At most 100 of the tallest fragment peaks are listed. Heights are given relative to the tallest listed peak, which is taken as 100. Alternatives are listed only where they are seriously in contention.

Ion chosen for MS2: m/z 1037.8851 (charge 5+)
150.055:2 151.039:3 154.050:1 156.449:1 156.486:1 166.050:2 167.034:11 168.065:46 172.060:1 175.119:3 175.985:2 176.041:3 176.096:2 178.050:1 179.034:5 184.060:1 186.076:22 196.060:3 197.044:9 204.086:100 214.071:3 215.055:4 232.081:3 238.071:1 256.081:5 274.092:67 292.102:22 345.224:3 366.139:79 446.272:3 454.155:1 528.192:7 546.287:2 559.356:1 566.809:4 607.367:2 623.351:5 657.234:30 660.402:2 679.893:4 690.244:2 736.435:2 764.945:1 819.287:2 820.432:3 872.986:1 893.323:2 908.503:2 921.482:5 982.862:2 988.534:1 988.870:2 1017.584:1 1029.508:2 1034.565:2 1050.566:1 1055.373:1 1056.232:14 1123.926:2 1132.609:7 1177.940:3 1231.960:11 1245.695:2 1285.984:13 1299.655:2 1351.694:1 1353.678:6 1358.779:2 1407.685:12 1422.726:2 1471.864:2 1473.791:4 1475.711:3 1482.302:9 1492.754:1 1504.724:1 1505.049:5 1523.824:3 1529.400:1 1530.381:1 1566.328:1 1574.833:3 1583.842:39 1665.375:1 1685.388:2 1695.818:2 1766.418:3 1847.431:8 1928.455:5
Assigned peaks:
175.12: y1 +R
345.22: y3 +GL
446.27: y4 +T
559.36: y5 +L
660.40: y6 +T
820.43: y7 +C(+57.02)
921.48: y8 +T
1034.57: y9 +L
1492.75: y14
607.37: b5
1017.58: b9
1132.61: b10 +D
566.81: b10²⁺
1245.70: b11 +L
623.35: b11²⁺
1358.78: b12 +L
679.89: b12²⁺
1471.86: b13 +L
736.44: b13²⁺
764.95: b14²⁺ +G
872.99: b16²⁺ +SE
908.50: b17²⁺ +A
1475.71: y14-NH3
168.07: HexNAc-2H2O oxonium
186.08: HexNAc-H2O oxonium
204.09: HexNAc oxonium
274.09: NeuAc-H2O oxonium
292.10: NeuAc oxonium
366.14: HexHexNAc oxonium
528.19: Hex2HexNAc oxonium
657.23: HexHexNAcNeuAc oxonium
988.53: Y0³⁺
1056.23: Y1³⁺
1123.93: Y2³⁺
1177.94: Y3³⁺
1231.96: Y4³⁺
1285.98: Y5³⁺
1482.30: Y0²⁺
1583.84: Y1²⁺
1685.39: Y2²⁺
1766.42: Y3²⁺
1847.43: Y4²⁺
1928.46: Y5²⁺
988.87: Y0³⁺ iso1
Proposed sequence: LSLHRPALEDLLLGSEANLTC(+57.02)TLTGLR with an N-glycan of about 2222 Da, composition not settled (90%)

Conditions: The sample: material: plasma. The peptides come from proteins digested with trypsin. Fragmentation mode: HCD.